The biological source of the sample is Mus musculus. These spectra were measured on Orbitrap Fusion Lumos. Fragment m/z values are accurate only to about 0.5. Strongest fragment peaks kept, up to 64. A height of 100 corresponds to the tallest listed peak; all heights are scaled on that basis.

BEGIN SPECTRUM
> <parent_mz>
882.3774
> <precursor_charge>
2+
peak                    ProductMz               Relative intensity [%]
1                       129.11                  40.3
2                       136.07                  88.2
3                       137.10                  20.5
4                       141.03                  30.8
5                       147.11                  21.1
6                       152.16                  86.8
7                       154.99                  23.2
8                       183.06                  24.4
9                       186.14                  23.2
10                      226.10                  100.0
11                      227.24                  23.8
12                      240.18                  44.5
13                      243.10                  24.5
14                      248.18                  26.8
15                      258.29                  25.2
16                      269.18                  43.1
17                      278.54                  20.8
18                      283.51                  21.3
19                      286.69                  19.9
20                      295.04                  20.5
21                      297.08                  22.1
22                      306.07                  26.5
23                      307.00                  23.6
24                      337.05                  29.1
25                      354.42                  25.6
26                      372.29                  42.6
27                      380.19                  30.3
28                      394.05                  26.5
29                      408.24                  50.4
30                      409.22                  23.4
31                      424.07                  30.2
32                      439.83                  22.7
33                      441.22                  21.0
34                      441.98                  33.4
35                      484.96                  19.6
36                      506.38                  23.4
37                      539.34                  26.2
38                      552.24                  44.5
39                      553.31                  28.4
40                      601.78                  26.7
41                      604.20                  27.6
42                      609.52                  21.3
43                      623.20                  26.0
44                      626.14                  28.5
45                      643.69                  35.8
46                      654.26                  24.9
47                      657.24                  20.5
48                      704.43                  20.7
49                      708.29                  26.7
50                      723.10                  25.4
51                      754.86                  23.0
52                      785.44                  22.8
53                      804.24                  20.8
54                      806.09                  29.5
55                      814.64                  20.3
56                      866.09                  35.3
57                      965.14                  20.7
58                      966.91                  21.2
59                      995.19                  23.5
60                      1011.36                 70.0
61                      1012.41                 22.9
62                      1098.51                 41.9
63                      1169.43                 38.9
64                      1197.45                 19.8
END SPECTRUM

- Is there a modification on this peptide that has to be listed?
  Yes, the peptide bears phosphorylation on S14.

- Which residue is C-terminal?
  Lysine, symbol K.

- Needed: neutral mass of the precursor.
  Evaluating 2 × (m/z − 1.00728) gives 1762.740 Da.

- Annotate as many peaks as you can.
  129.11: y1-H2O
147.11: y1
183.06: b2-H2O
240.18: b3-H2O
258.29: b3 or y2-NH3
337.05: b4-H2O
372.29: y3
408.24: b5-H2O
441.22: y4-H3PO4
539.34: y4
657.24: y6-H3PO4
1011.36: y9-H3PO4
1098.51: y10-H3PO4
1169.43: y11-H3PO4

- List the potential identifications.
  EAGPAAASPQESES[+79.9663]PQK
Conf.: near certain

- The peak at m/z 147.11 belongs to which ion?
  m/z 147.11 = y1; the last residue (K), charge 1+.

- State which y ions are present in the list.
  y1, y3 and y4.